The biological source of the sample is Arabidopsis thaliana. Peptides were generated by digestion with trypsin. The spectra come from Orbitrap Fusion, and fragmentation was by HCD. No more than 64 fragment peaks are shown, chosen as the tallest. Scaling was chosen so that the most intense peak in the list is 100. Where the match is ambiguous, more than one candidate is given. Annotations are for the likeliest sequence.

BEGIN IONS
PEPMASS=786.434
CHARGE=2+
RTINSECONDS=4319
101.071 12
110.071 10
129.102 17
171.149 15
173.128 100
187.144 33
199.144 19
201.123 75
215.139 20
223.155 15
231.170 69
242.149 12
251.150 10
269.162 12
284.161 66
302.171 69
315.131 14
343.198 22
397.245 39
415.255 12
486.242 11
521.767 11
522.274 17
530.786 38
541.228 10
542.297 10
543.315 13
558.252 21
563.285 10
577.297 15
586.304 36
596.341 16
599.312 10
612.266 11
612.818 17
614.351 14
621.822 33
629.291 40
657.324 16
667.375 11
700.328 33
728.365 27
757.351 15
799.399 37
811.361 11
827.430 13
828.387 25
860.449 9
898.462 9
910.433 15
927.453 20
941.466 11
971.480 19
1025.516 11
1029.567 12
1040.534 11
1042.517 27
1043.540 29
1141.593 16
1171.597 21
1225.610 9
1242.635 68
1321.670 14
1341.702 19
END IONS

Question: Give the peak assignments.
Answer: y2 at 231.170, y10 at 1029.567, b2 at 201.123, b3 at 302.171, b4 at 415.255, b5 at 543.315, b6 at 614.351, b10 at 1043.540, b10 2+ at 522.274, b11 at 1171.597, b11 2+ at 586.304, b12 at 1242.635, b12 2+ at 621.822, b13 at 1341.702, b3-H2O at 284.161, b4-H2O at 397.245, b6-H2O at 596.341, b7-H2O at 667.375, b11-H2O 2+ at 577.297, b12-NH3 at 1225.610, b12-H2O 2+ at 612.818, a2 at 173.128, internal-VV-CO at 171.149, internal-TI-CO at 187.144, internal-VV at 199.144, internal-TI at 215.139, internal-IQ at 242.149, internal-DQA at 315.131, internal-TIQ at 343.198, imm Q at 101.071

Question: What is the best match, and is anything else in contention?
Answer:
- TVTIQAADKDQAVVL 99%

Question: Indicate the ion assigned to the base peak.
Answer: m/z 173.128: a2, the first 2 residues (TV), charge 1+, minus CO.

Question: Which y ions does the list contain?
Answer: y2 and y10.

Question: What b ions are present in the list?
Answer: b2, b3, b4, b5, b6, b10, b11, b12 and b13.

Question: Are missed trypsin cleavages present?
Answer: Cleavage was missed after K9, for a total of 1.